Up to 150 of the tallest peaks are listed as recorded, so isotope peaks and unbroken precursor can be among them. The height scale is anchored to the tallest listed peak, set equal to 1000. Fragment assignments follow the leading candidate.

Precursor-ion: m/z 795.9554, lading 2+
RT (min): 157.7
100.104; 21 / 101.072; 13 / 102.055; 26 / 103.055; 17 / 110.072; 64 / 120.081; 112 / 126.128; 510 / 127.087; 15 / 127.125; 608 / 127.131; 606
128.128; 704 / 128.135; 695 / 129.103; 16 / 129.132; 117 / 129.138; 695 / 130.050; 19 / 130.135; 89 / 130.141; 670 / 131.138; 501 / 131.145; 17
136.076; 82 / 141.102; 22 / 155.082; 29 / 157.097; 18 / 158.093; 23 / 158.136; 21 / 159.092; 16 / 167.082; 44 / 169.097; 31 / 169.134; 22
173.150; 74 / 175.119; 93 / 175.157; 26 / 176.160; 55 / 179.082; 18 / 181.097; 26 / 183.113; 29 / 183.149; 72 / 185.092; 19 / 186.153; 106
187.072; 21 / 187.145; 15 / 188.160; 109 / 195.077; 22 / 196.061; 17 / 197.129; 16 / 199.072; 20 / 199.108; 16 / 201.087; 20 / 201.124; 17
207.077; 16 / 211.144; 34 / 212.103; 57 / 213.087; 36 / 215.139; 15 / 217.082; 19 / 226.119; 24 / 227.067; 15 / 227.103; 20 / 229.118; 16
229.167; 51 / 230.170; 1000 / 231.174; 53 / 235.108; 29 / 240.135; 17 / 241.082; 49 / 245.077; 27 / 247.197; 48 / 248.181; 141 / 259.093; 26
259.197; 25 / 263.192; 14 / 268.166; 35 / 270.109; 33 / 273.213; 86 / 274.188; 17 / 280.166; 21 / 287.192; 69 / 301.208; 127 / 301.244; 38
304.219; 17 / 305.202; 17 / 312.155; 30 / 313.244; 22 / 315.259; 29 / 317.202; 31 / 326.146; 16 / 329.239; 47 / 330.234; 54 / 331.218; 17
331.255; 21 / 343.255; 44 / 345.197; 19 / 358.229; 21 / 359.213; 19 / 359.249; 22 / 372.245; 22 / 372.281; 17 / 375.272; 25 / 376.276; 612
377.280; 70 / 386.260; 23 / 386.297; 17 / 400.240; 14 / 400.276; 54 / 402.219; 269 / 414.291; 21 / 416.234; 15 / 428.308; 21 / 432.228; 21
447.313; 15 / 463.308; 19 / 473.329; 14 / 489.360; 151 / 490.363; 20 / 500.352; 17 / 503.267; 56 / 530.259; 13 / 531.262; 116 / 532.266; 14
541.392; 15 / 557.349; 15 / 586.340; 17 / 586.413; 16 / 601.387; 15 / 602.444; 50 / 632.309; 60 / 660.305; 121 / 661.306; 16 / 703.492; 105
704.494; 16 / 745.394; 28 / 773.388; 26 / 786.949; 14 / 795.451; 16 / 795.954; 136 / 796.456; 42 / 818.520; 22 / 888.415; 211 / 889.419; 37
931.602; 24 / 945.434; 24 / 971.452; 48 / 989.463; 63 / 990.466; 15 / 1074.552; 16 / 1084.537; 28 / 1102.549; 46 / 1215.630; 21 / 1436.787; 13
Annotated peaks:
376.276 → y1 +K(+229.16)
489.360 → y2 +I
602.444 → y3 +L
703.492 → y4 +T
818.520 → y5 +D
931.602 → y6 +L
287.192 → b1 +(+229.16)-G
402.219 → b2 +D
531.262 → b3 +E
660.305 → b4 +E
773.388 → b5 +L
888.415 → b6 +D
989.463 → b7 +T
1102.549 → b8 +L
1215.630 → b9 +I
359.249 → y1-NH3
586.340 → y8-H2O++
971.452 → b7-H2O
1084.537 → b8-H2O
259.197 → a1
503.267 → a3
632.309 → a4
745.394 → a5
1074.552 → a8
786.949 → precursor-H2O++
795.954 → precursor++
102.055 → immonium E
230.170 → intact tag
126.128 → reporter
127.125 → reporter
127.131 → reporter
128.128 → reporter
128.135 → reporter
129.132 → reporter
129.138 → reporter
130.135 → reporter
130.141 → reporter
131.138 → reporter
131.145 → reporter
231.174 → intact tag isotope
377.280 → y1 isotope
490.363 → y2 isotope
532.266 → b3 isotope
661.306 → b4 isotope
704.494 → y4 isotope
796.456 → precursor++ isotope
889.419 → b6 isotope
990.466 → b7 isotope
Suggested sequence: (+229.16)-GDEELDTLIK(+229.16) - firm, 99%
Backbone bonds with an ion: 9 of 9
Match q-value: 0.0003
Source protein: Histone H2A (EHUX00137_LOCUS16583, R1F8A1)
Protein positions: 93-102

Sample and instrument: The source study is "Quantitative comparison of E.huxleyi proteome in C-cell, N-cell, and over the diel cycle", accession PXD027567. The analysed material came from Emiliania huxleyi. Digestion enzyme: trypsin. Tandem mass spectra were obtained on Q Exactive HF by means of HCD fragmentation.